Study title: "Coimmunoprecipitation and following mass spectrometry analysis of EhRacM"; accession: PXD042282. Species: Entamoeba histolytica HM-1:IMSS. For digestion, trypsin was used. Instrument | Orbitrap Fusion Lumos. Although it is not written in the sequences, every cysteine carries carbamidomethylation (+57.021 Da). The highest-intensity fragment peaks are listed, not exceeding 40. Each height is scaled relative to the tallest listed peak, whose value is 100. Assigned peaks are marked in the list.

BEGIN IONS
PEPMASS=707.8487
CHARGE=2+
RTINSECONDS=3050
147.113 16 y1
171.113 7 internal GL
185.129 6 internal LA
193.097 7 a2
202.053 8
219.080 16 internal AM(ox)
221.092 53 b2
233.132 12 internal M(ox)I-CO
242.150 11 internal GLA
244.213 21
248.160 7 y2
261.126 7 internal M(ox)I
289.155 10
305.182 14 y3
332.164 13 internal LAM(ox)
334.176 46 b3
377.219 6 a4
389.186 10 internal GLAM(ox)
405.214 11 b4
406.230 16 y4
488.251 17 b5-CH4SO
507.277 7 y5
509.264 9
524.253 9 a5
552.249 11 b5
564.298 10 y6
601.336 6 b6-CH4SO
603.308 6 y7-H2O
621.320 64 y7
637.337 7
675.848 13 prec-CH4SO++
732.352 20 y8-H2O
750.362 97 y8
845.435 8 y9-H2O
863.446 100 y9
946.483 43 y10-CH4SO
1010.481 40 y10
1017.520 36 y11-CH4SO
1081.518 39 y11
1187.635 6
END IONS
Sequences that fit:
- YGLAM(ox)IEGGTTGTK (confident)
Mods: oxidation on M5
Elemental formula: C60H99N15O22S
Theoretical neutral mass: 1413.6810 Da
Backbone bonds with an ion: 12 of 13
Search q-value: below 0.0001
Protein match: Ubiquitin-activating enzyme, putative (EHI_020270, C4M7T9)
Location: 539-552
Species: Entamoeba histolytica